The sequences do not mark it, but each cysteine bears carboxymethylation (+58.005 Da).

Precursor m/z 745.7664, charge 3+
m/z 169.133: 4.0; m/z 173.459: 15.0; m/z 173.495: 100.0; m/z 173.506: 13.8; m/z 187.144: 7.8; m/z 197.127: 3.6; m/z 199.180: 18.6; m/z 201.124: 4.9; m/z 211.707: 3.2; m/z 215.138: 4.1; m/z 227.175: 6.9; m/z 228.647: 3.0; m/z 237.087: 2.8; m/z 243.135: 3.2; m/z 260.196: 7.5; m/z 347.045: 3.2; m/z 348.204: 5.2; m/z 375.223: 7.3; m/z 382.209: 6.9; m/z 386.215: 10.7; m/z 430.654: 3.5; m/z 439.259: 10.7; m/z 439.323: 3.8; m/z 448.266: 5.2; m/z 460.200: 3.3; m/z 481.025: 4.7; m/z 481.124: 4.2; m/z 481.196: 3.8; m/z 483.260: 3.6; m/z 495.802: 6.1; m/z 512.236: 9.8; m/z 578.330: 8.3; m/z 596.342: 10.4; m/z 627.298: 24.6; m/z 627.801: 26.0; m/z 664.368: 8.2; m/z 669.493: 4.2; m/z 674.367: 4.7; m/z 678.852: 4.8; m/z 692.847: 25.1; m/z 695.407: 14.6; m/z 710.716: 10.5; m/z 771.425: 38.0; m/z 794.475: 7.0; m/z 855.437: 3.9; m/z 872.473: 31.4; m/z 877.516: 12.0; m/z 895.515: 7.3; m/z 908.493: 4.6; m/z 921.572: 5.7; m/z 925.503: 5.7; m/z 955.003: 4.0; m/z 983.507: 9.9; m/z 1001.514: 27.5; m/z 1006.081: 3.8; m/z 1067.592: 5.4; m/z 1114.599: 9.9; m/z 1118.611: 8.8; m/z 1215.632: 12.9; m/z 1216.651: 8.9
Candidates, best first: {"LLPVGQTIVVTIETPEGIDIK": "confident, 99%"}
Theoretical neutral mass: 2234.2774 Da
Mass error: +0.0 ppm
Share of listed intensity explained: 35%
Bonds covered: 10 of 20
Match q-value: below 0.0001
Peak labels: a2+ at 199.180, b2+ at 227.175, y2+ at 260.196, y3+ at 375.223, internal-PVGQ at 382.209, y7++ at 386.215, internal-PEGID at 512.236, internal-PVGQTI at 596.342, y6+ at 674.367, y7+ at 771.425, y8-NH3+ at 855.437, y8+ at 872.473, b9+ at 921.572, y9-H2O+ at 983.507, y9+ at 1001.514, y10+ at 1114.599, y11+ at 1215.632

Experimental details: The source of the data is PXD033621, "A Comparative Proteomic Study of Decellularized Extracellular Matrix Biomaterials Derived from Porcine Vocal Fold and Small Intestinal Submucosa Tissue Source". Species sampled: Sus scrofa. Sample conditions: material: vocal fold; treatment: decellularized. Protease for the digest: trypsin. Acquisition was done on Orbitrap Fusion.